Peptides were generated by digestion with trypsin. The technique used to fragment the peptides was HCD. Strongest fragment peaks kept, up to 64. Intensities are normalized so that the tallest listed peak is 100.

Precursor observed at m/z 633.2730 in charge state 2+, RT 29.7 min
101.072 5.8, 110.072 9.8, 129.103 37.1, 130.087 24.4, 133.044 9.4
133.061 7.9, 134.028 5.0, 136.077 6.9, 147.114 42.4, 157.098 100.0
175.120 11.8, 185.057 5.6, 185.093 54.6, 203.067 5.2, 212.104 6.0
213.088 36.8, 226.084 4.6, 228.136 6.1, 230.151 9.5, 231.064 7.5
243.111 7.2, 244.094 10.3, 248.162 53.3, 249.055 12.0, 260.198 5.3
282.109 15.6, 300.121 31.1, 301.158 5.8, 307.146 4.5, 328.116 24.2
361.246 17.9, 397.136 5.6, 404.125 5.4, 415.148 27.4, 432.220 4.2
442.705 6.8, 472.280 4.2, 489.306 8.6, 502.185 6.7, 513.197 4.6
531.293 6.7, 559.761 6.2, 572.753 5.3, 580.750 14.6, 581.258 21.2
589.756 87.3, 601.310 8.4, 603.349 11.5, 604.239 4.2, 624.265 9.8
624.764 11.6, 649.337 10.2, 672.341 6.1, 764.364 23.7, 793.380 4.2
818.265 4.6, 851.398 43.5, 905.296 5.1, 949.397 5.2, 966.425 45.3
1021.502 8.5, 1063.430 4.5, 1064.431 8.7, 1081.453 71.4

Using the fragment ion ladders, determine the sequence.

Converting the precursor at m/z 633.2730 (2+) to neutral mass gives 1264.531 Da.

y ions: C-terminus first, starting mass water plus a proton (19.018):
y1 147.114: +128.096 = K
y2 248.162: +101.048 = T
y3 361.246: +113.084 = L/I
y4 489.306: +128.060 = Q
y6 764.364: +275.058 = a gap (could be C(+57.02) + D, in either order)
y7 851.398: +87.034 = S
y8 966.425: +115.027 = D
y9 1081.453: +115.028 = D
The whole peptide (MH+) lies 184.09 above the last y ion, matching a gap (could be P + S, in either order)

Series: b; read from: N-terminus; start: a proton (1.007):
b2 185.093: +184.086 = a gap (could be P + S, in either order)
b3 300.121: +115.028 = D
b4 415.148: +115.027 = D
b5 502.185: +87.037 = S
b 905.296: +403.111 = a gap, not read here
Beyond the last b ion, up to the whole peptide (MH+, less water): 342.23 = a gap, not read here

Partial sequence: [184.086]DDS[275.058]QLTK. Each L may be isoleucine.

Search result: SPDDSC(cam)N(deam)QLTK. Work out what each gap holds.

- SP: calculated 184.085, observed 184.086
- C(cam)N(deam): calculated 275.058, observed 275.058
Calculated mass 1264.524 Da; observed 1264.531 Da.

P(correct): 95%
Other contenders: SPDDSC(cam)NQ(deam)LTK (5%)
Ions assigned for the leading candidate: 147.11 y1, 248.16 y2, 361.25 y3, 489.31 y4, 764.36 y6, 851.40 y7, 966.43 y8, 1081.45 y9, 589.76 y10²⁺, 185.09 b2, 300.12 b3, 415.15 b4, 502.19 b5, 905.30 b8, 129.10 y1-H2O, 130.09 y1-NH3, 230.15 y2-H2O, 472.28 y4-NH3, 949.40 y8-NH3, 1064.43 y9-NH3, 580.75 y10-H2O²⁺, 282.11 b3-H2O, 397.14 b4-H2O, 157.10 a2, 624.27 precursor-H2O²⁺, 624.76 precursor-NH3²⁺, 185.06 int. DS-H2O, 203.07 int. DS, 213.09 int. PD, 231.06 int. DD, 244.09 int. N(deam)Q, 328.12 int. PDD, 404.13 int. C(cam)N(deam)Q, 101.07 imm(Q), 133.04 imm(C(cam))